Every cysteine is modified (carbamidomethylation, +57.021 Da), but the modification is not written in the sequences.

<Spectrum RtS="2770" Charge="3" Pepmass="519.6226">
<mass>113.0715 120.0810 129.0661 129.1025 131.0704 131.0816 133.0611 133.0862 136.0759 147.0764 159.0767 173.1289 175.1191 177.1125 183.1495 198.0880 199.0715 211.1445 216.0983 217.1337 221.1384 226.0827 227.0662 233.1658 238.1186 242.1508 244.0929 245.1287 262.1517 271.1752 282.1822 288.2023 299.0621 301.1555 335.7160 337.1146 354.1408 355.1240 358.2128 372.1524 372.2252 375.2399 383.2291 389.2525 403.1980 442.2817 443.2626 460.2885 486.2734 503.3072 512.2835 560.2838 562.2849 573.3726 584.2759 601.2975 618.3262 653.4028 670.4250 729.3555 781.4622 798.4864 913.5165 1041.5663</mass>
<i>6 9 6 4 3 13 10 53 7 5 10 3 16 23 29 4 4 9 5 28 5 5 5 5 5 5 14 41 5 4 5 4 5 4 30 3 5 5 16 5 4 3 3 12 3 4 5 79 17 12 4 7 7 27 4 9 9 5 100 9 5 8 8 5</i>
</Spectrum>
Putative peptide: GTPFIQN[Deamidated]QPIATLR (80%); else GTPFIQ[Deamidated]NQPIATLR (15%)
Too few site-determining ions to place the modification firmly.
Protein match: Uncharacterized protein C17orf78 homolog (Gm11437, Q5QR91)
Location: 59-72
Species: Mus musculus
Ions assigned for the leading candidate: 175.12: y1 | 288.20: y2 | 389.25: y3 | 460.29: y4 | 573.37: y5 | 670.43: y6 | 335.72: y6++ | 798.49: y7 | 913.52: y8 | 1041.57: y9 | 159.08: b2 | 403.20: b4 | 271.18: y2-NH3 | 372.23: y3-NH3 | 442.28: y4-H2O | 443.26: y4-NH3 | 653.40: y6-NH3 | 781.46: y7-NH3 | 512.28: y9-H2O++ | 238.12: b3-H2O | 131.08: a2 | 183.15: int PI-CO | 211.14: int PI | 216.10: int QN[Deamidated]-CO | 217.13: int PF-CO | 242.15: int IQ | 244.09: int QN[Deamidated] | 245.13: int PF | 282.18: int PIA | 358.21: int PFI | 372.15: int QN[Deamidated]Q | 383.23: int PIAT | 486.27: int PFIQ | 601.30: int PFIQN[Deamidated] | 729.36: int PFIQN[Deamidated]Q | 120.08: Imm-F

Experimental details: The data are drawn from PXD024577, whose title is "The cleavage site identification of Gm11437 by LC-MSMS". Sample species: Mus musculus. The study aims to find the cleavage site that produces Famsin, the N-terminal cleavage product of the single-transmembrane protein Gm11437. The N-terminal product was purified from the culture medium of Sf9 insect cells infected with Gm11437-FLAG-His. The protein gel band was digested with different protease combinations and analysed by LC-MS/MS to map its sequence. Experimental condition: strain: Sf9 cells; material: purified protein from culture medium (gel band); genotype: expression of mouse Gm11437-FLAG-His; extract: in-gel digestion. The digest was prepared with trypsin. Data were collected on Q Exactive.